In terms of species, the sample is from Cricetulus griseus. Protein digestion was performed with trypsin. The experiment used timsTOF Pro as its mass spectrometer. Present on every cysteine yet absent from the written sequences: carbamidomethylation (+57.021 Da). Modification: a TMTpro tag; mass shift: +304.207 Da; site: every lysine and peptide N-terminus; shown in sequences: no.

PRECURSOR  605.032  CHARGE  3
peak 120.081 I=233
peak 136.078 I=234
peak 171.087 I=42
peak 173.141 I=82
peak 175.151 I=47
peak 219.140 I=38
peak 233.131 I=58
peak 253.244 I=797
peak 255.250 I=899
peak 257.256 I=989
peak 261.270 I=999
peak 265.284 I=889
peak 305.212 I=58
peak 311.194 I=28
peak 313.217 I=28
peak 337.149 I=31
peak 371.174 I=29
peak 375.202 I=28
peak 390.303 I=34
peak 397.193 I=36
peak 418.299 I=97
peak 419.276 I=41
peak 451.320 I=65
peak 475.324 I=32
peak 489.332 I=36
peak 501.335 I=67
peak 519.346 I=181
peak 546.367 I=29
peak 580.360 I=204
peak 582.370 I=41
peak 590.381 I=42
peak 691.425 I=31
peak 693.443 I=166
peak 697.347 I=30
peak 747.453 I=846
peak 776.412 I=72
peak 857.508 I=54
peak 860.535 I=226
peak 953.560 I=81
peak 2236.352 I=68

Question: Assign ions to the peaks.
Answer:
  136.08 imm. Y
  305.21 cleaved tag
  390.30 a_1
  418.30 b_1
  451.32 y_1
  501.34 b_2-H2O
  519.35 b_2
  580.36 y_2
  693.44 y_3
  747.45 b_4
  860.54 b_5
  953.56 y_5

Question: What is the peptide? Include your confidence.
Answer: LTIDLPYLEK (0.90)

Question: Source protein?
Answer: HAUS augmin-like complex subunit 6 isoform X2 (Haus6, A0A9J7JEU7), residues 329 to 338.

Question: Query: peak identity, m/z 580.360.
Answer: The ion observed at m/z 580.360 is y_2. It represents the last 2 residues (EK), charge 1+.